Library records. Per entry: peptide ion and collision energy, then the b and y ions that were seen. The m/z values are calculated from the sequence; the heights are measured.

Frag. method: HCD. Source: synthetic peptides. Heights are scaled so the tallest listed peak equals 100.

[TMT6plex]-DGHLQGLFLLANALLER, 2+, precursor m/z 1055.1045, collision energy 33
175.119,51% "y1"
304.162,8% "y2"
345.197,51% "b1"
402.219,28% "b2"
417.246,9% "y3"
530.330,10% "y4"
539.278,100% "b3"
549.301,33% "b8++"
601.367,11% "y5"
605.843,32% "b9++"
652.362,61% "b4"
662.385,19% "b10++"
697.903,16% "b11++"
715.410,16% "y6"
754.925,12% "b12++"
780.420,51% "b5"
786.447,29% "y7"
790.443,35% "b13++"
837.442,24% "b6"
846.985,5% "b14++"
854.499,4% "y15++"
883.010,4% "y16++"
899.531,27% "y8"
950.526,33% "b7"
968.049,2% "b16++"
1012.615,29% "y9"
1097.594,29% "b8"
1159.683,41% "y10"
1210.678,25% "b9"
1272.767,17% "y11"
1323.762,18% "b10"
1329.789,85% "y12"
1394.799,10% "b11"
1457.848,76% "y13"
1508.842,8% "b12"
1570.932,49% "y14"
1579.879,6% "b13"
1692.964,4% "b14"
1707.990,10% "y15"
1765.012,33% "y16"
1806.047,2% "b15"
1935.090,8% "b16"

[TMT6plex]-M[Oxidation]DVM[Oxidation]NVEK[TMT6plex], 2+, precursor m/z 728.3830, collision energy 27
376.276,100% "y1"
377.206,36% "b1"
492.233,87% "b2"
505.318,47% "y2"
591.301,34% "b3"
604.387,18% "y3"
718.430,33% "y4"
738.336,13% "b4"
852.379,15% "b5"
865.465,25% "y5"
951.448,20% "b6"
964.534,56% "y6"
1079.560,22% "y7"
1080.490,33% "b7"

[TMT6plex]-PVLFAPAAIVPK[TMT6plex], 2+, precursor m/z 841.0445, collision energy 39
327.223,2% "b1"
376.276,14% "y1"
426.291,44% "b2"
473.328,100% "y2"
539.375,53% "b3"
572.397,13% "y3"
686.444,48% "b4"
757.481,45% "b5"
854.534,2% "b6"
924.608,8% "y7"
925.571,10% "b7"
995.645,3% "y8"
996.608,16% "b8"
1109.692,7% "b9"
1142.714,1% "y9"
1208.760,4% "b10"

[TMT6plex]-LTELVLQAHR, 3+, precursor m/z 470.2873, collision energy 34
156.593,2% "y2++"
175.119,25% "y1"
192.111,2% "y3++"
256.140,4% "y4++"
312.178,13% "y2"
312.682,17% "y5++"
343.254,6% "b1"
362.217,4% "y6++"
383.215,46% "y3"
444.302,9% "b2"
511.274,77% "y4"
573.345,95% "b3"
624.358,78% "y5"
686.429,100% "b4"
723.426,14% "y6"
785.497,42% "b5"
836.510,1% "y7"
898.581,5% "b6"

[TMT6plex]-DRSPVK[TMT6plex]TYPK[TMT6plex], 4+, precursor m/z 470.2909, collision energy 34
237.168,18% "y2++"
251.153,38% "b2++"
294.669,21% "b3++"
345.197,10% "b1"
376.276,19% "y1"
381.241,4% "b6+++"
392.729,2% "b5++"
414.924,14% "b7+++"
459.955,35% "y8+++"
469.278,30% "b8+++"
473.328,100% "y2"
501.298,2% "b2"
501.629,2% "b9+++"
511.989,15% "y9+++"
547.852,15% "y5++"
597.387,2% "y6++"
621.882,4% "b7++"
636.392,6% "y3"
645.913,29% "y7++"
689.429,15% "y8++"
703.414,5% "b8++"
737.440,6% "y4"
784.451,4% "b5"

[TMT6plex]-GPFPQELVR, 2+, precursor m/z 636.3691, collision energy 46
175.119,67% "y1"
274.187,8% "y2"
287.192,32% "b1"
384.244,9% "b2"
387.271,17% "y3"
516.314,5% "y4"
531.313,100% "b3"
628.366,2% "b4"
644.373,4% "y5"
741.425,18% "y6"
756.424,20% "b5"
885.467,19% "b6"
888.494,2% "y7"
985.547,6% "y8"
998.551,2% "b7"

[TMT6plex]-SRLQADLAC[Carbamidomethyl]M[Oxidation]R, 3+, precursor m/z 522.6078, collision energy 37
175.119,24% "y1"
237.155,16% "b2++"
293.697,4% "b3++"
317.202,2% "b1"
322.154,1% "y2"
357.727,7% "b4++"
393.245,3% "b5++"
450.759,100% "b6++"
482.185,3% "y3"
507.301,21% "b7++"
542.819,33% "b8++"
553.222,5% "y4"
586.387,6% "b3"
622.835,15% "b9++"
666.306,4% "y5"
696.352,1% "b10++"
781.333,2% "y6"
852.370,1% "y7"
1013.594,1% "b7"
1084.631,3% "b8"

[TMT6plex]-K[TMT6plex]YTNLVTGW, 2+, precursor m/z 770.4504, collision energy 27
205.097,12% "y1"
262.119,8% "y2"
363.166,10% "y3"
462.235,2% "y4"
483.295,14% "b4++"
539.837,55% "b5++"
587.428,4% "b1"
589.371,100% "b6++"
639.895,65% "b7++"
668.405,31% "b8++"
750.491,1% "b2"
851.539,1% "b3"
965.582,3% "b4"
1078.666,6% "b5"
1177.734,11% "b6"
1278.782,1% "b7"

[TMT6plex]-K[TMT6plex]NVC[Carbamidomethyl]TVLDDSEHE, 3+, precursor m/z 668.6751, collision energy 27
148.060,7% "y1"
285.119,79% "y2"
294.218,8% "b1++"
351.239,3% "b2++"
400.773,9% "b3++"
414.162,5% "y3"
480.789,8% "b4++"
501.194,17% "y4"
531.312,14% "b5++"
580.847,29% "b6++"
616.221,12% "y5"
637.389,23% "b7++"
694.902,57% "b8++"
752.416,71% "b9++"
795.932,27% "b10++"
844.332,5% "y7"
860.453,100% "b11++"

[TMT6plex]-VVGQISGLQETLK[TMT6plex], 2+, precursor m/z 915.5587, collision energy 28
329.239,100% "b1"
376.276,77% "y1"
428.307,83% "b2"
485.328,20% "b3"
489.360,24% "y2"
590.407,41% "y3"
613.387,56% "b4"
719.450,23% "y4"
726.471,66% "b5"
751.443,13% "y12++"
813.503,28% "b6"
847.509,29% "y5"
870.525,12% "b7"
960.593,7% "y6"
983.609,24% "b8"
1017.614,28% "y7"
1104.646,57% "y8"
1111.667,11% "b9"
1217.730,23% "y9"
1240.710,16% "b10"
1341.758,10% "b11"
1345.789,6% "y10"
1402.810,32% "y11"
1454.842,10% "b12"
1501.879,29% "y12"